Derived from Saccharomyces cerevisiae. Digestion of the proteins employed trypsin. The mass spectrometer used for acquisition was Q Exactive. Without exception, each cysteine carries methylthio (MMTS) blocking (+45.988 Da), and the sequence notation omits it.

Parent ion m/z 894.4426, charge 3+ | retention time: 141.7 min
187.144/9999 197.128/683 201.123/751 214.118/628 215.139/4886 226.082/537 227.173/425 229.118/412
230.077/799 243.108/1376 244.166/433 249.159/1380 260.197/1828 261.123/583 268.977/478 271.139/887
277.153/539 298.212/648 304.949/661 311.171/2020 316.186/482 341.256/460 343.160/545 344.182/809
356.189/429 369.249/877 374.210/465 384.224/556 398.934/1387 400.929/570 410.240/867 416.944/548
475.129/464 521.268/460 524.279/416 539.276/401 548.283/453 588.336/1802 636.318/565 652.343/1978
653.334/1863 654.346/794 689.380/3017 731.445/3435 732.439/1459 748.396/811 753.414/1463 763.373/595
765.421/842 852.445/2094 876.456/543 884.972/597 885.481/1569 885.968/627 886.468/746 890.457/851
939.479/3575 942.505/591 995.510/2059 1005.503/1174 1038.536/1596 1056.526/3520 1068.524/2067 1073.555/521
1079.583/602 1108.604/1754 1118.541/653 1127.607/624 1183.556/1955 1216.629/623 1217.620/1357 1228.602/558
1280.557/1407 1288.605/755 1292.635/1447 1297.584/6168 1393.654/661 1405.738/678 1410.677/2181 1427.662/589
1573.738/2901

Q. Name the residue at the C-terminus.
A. K, that is, lysine.

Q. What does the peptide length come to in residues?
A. It contains 23 residues.

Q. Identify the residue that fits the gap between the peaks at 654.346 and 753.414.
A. It works out to 99.068, which fits valine (V) (residue mass 99.068).

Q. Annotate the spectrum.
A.
y2: 260.197
y5: 588.336
y6: 689.380
y7: 852.445
y8: 939.479
y9: 1068.524
y10: 1183.556
y11: 1297.584
y12: 1410.677
y13: 1573.738
b2: 215.139
b3: 344.182
b6: 654.346
b7: 753.414
b9: 995.510
b10: 1108.604
y3-H2O: 341.256
y11-NH3: 1280.557
y12-NH3: 1393.654
y17-H2O²⁺: 1005.503
b2-H2O: 197.128
a2: 187.144
a3: 316.186
int VN: 214.118
int ND: 230.077
int NQ: 243.108
int IY-CO: 249.159
int IY: 277.153
int PVN: 311.171
int IND: 343.160
int PVNV: 410.240
int PVNVN: 524.279
int PVNVNQ: 652.343

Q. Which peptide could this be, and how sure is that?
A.
1) TIEPVNVNQIYINDESYTNDVLK	90%